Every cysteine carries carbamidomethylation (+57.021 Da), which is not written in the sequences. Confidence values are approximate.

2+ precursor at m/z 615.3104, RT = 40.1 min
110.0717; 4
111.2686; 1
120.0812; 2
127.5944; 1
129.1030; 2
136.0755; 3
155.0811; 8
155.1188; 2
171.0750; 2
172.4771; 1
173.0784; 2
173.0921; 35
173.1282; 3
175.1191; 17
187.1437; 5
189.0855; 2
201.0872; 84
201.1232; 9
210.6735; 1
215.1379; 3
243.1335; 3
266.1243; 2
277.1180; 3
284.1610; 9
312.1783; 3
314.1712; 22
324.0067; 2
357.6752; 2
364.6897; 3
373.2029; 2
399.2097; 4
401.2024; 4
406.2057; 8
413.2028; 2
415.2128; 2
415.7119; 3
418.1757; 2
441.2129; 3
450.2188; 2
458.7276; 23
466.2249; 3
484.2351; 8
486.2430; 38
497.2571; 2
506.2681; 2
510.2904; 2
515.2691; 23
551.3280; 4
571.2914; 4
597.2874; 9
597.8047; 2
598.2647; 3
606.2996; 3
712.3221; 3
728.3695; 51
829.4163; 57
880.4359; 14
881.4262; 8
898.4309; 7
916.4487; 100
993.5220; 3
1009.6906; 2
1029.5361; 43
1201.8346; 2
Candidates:
- AELSTIESSHR - 0.99
Chemical formula: C50H84N16O20
Calculated monoisotopic mass: 1228.6048 Da
Error: +1.2 ppm
Protein's organism: Homo sapiens
Assignments: 110.0717 = imm H, 171.0750 = internal ST-H2O, 173.0921 = a2, 173.1282 = internal LS-CO, 175.1191 = y1, 187.1437 = internal TI-CO, 189.0855 = internal ST, 201.0872 = b2, 201.1232 = internal LS, 215.1379 = internal TI, 243.1335 = internal EL, 312.1783 = y2, 314.1712 = b3, 364.6897 = y6 2+, 399.2097 = y3, 401.2024 = b4, 406.2057 = y7-H2O 2+, 415.2128 = y7 2+, 450.2188 = y8-NH3 2+, 458.7276 = y8 2+, 486.2430 = y4, 506.2681 = y9-H2O 2+, 515.2691 = y9 2+, 598.2647 = y5-NH3, 606.2996 = p-H2O 2+, 728.3695 = y6, 829.4163 = y7, 898.4309 = y8-H2O, 916.4487 = y8, 1029.5361 = y9

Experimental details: The sample was obtained from Homo sapiens. Fragment ions were generated by HCD.